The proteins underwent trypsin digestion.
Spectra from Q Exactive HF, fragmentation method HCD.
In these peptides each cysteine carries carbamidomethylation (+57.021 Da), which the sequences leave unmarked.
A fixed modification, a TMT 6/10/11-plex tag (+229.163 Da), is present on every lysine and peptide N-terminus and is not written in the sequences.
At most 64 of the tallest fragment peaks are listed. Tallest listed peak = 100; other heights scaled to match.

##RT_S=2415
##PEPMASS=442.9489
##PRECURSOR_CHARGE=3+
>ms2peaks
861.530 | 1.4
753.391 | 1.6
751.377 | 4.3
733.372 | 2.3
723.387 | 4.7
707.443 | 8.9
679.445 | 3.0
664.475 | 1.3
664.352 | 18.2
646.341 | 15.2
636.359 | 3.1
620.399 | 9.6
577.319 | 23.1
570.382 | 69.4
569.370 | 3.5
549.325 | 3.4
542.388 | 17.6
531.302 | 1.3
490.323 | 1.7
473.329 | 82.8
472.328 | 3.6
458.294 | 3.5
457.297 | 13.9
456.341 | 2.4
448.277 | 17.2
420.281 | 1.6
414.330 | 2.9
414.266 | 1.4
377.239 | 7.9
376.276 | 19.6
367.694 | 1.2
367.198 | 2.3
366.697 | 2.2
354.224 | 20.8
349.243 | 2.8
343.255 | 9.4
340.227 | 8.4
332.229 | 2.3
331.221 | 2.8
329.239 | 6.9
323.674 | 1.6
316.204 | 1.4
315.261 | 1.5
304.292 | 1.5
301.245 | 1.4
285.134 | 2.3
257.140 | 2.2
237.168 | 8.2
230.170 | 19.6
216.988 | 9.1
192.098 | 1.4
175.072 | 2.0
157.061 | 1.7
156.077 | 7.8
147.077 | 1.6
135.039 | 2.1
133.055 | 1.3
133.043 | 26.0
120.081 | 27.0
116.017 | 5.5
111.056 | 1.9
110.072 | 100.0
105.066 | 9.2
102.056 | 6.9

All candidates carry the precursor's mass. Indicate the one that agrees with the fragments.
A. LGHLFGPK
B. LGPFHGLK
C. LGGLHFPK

Option C. Tally of matched b and y ions: 4 for A, 2 for B and 9 for C.

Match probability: 99%
Assigned peaks: 376.276: y1 +K, 473.329: y2 +P, 237.168: y2(2+), 620.399: y3 +F, 343.255: b1 +L, 457.297: b3 +GG, 570.382: b4 +L, 707.443: b5 +H, 354.224: b5(2+), 315.261: a1, 542.388: a4, 679.445: a5, 257.140: int. HF-28, 285.134: int. HF, 110.072: imm(H), 120.081: imm(F), 230.170: tag ion